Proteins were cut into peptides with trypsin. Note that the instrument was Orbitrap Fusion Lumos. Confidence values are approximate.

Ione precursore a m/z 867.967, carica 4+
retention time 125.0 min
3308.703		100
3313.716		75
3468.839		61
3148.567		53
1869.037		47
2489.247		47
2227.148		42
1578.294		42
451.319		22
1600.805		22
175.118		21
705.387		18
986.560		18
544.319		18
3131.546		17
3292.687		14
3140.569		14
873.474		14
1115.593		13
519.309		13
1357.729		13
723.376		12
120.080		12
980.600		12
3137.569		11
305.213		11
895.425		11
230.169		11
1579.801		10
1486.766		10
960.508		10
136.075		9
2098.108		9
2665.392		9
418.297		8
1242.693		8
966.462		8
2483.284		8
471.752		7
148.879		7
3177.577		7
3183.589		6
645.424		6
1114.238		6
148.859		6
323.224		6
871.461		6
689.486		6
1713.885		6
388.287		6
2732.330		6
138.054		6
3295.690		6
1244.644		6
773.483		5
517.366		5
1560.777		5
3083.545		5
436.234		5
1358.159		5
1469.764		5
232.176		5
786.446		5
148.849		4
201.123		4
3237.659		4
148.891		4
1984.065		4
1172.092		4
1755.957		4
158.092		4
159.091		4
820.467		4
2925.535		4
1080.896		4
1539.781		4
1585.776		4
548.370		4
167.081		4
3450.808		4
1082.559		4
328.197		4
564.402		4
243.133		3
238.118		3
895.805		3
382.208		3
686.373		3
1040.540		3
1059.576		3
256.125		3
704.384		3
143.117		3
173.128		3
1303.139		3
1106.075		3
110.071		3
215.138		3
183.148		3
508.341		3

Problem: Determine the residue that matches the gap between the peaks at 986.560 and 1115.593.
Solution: That is a gap of 129.033, so it matches glutamate (E) (residue mass 129.043).

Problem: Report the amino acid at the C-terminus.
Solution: Arginine, symbol R.

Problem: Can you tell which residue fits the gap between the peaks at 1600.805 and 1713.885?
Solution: Observed 113.080, residue mass 113.084, matched to leucine or isoleucine (L/I).

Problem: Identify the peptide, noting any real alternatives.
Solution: [TMTpro]-K[TMTpro]QDFDENDILRELEELSLEAQGIR
Certainty: 99%

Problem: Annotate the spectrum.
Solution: y1 (175.12) | y5 (544.32) | y7 (786.45) | y8 (873.47) | y9 (986.56) | y10 (1115.59) | y11 (1244.64) | y12 (1357.73) | y13 (1486.77) | y15 (1755.96) | y16 (1869.04) | y17 (1984.07) | y18 (2098.11) | y19 (2227.15) | y21 (2489.25) | y23 (2732.33) | b3 (980.60) | b5 (1242.69) | b6++ (686.37) | b8 (1600.81) | b9 (1713.89) | b15 (2483.28) | b19 (2925.54) | y1-NH3 (158.09) | y3-NH3 (328.20) | y23-NH3++ (1358.16) | b17-H2O (2665.39) | prec (3468.84) | immonium F (120.08) | cleaved tag (305.21)